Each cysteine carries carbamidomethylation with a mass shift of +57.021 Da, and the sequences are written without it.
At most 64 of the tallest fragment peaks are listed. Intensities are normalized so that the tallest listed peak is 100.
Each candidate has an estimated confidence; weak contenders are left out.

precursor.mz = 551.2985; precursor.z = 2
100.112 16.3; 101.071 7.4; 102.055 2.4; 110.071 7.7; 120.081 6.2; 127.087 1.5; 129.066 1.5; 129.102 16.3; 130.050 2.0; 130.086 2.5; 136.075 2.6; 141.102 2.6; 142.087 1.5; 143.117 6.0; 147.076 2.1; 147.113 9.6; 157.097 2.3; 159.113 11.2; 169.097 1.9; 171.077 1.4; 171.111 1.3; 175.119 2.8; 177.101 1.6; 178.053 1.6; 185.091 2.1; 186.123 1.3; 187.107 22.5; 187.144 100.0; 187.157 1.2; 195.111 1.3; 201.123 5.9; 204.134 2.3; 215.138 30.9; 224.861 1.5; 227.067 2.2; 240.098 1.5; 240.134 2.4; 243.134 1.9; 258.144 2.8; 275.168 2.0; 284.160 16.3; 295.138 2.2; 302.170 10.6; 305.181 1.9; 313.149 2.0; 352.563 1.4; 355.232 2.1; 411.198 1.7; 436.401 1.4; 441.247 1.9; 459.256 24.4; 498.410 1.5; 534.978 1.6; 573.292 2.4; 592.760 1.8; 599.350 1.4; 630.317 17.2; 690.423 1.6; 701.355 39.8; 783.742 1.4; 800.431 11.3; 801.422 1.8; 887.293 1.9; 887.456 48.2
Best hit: TLSVAGNPSQK, 99%
Modified residues: none; Chemical formula: C46H80N14O17; Calculated monoisotopic mass: 1100.5826 Da; Error: -0.1 ppm; Intensity explained: 82%; Cleavages seen: 8 of 10; Organism: Dictyostelium discoideum; Measured neutral mass: 1100.582 Da
Assignments: 187.144 = a2; 887.456 = y9; 701.355 = y7; 215.138 = b2; 459.256 = y4; 187.107 = internal-SV; 630.317 = y6; 129.102 = y1-H2O; 284.160 = b3-H2O; 800.431 = y8; 159.113 = internal-SV-CO; 302.170 = b3; 147.113 = y1; 101.071 = Imm-Q; 143.117 = internal-VA-CO; 201.123 = internal-LS; 258.144 = y2-NH3; 130.086 = y1-NH3; 573.292 = y5; 157.097 = internal-PS-CO; 295.138 = internal-PSQ-H2O; 185.091 = internal-PS; 313.149 = internal-PSQ; 275.168 = y2; 169.097 = internal-SV-H2O; 441.247 = y4-H2O; 129.066 = internal-AG; 171.111 = internal-VA

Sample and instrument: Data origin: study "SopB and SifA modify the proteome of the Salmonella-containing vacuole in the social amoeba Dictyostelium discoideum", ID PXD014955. Organisms in this study: Dictyostelium discoideum and Salmonella enterica subsp. enterica serovar Typhimurium str. 14028S. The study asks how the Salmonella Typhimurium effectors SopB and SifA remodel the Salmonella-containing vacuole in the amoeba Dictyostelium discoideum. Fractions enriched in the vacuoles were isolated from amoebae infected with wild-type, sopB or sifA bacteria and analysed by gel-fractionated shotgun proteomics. The digesting enzyme was trypsin. MS instrument: Q Exactive | fragmentation: HCD.